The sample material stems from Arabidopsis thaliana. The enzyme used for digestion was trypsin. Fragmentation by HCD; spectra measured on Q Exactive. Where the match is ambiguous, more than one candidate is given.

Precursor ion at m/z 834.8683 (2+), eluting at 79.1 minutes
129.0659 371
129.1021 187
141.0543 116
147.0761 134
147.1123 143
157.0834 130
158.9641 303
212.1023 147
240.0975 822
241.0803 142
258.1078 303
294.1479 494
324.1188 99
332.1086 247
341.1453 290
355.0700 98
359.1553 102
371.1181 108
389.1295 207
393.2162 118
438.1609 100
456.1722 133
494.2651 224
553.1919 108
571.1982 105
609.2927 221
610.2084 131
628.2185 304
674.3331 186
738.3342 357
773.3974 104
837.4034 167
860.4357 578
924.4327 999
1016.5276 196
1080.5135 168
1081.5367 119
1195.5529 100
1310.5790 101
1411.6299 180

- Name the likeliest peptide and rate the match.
  * EQTDDGVSVEDTVM[Oxidation]K	high, 99%

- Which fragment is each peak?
  147.1123 (y1), 294.1479 (y2), 393.2162 (y3), 494.2651 (y4), 609.2927 (y5), 738.3342 (y6), 837.4034 (y7), 924.4327 (y8), 1080.5135 (y10), 1195.5529 (y11), 1310.5790 (y12), 1411.6299 (y13), 258.1078 (b2), 359.1553 (b3), 129.1021 (y1-H2O), 674.3331 (y6-CH4SO), 860.4357 (y8-CH4SO), 1016.5276 (y10-CH4SO), 240.0975 (b2-H2O), 241.0803 (b2-NH3), 341.1453 (b3-H2O), 456.1722 (b4-H2O), 571.1982 (b5-H2O), 628.2185 (b6-H2O), 332.1086 (int. TDD), 389.1295 (int. TDDG)

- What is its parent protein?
  DEK domain-containing chromatin-associated protein 3 (DEK3, Q9SUA1), residues 113 to 127; the same sequence is also encoded elsewhere (other genes: 4).

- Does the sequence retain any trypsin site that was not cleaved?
  No site was missed.